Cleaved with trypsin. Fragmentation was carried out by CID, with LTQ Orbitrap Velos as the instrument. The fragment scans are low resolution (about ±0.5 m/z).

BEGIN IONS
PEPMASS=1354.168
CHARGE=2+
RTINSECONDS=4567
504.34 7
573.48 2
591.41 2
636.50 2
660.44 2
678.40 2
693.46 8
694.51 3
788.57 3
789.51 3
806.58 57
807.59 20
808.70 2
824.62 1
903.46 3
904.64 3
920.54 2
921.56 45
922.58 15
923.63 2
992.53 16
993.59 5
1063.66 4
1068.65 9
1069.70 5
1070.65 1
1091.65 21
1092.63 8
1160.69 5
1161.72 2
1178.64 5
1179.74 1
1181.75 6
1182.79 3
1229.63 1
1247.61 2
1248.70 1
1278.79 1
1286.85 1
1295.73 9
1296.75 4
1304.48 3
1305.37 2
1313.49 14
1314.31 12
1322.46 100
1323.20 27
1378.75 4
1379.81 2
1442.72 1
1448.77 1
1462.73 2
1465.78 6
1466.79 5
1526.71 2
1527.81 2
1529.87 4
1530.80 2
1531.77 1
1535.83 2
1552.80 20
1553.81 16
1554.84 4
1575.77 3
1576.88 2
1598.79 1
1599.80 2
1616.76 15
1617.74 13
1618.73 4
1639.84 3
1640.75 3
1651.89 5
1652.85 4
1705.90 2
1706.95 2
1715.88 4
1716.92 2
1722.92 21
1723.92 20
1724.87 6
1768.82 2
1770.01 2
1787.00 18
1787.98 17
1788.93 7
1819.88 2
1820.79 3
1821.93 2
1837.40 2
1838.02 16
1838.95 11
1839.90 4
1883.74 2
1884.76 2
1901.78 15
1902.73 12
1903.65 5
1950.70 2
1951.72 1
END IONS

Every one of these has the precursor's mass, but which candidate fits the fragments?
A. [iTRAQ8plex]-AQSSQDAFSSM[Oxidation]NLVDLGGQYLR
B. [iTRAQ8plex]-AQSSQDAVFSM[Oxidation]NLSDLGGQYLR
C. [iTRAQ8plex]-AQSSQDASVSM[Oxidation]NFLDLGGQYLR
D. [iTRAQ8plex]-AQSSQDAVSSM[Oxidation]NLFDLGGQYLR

[iTRAQ8plex]-AQSSQDAVSSM[Oxidation]NLFDLGGQYLR (D). b and y ions with a match: 13 for A, 14 for B, 17 for C and 22 for D.

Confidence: 99%
Assigned peaks:
b2 504.34
b3-H2O 573.48
b3 591.41
y5 636.50
b4-H2O 660.44
y6 693.46
y6 isotope 694.51
y7 806.58
y7 isotope 807.59
y8 or b6 921.56
b7 992.53
b7 isotope 993.59
a8 1063.66
y9 1068.65
y9 isotope 1069.70
b8 1091.65
b8 isotope 1092.63
b9-H2O 1160.69
b9 1178.64
b9 isotope 1179.74
y10 1181.75
y10 isotope 1182.79
b10-H2O 1247.61
y11 1295.73
y11 isotope 1296.75
y13 1529.87
y13 isotope 1530.80
y14-NH3 1599.80
y14 1616.76
y14 isotope 1617.74
b13 1639.84
b13 isotope 1640.75
y15 1715.88
y15 isotope 1716.92
y16 1787.00
y16 isotope 1787.98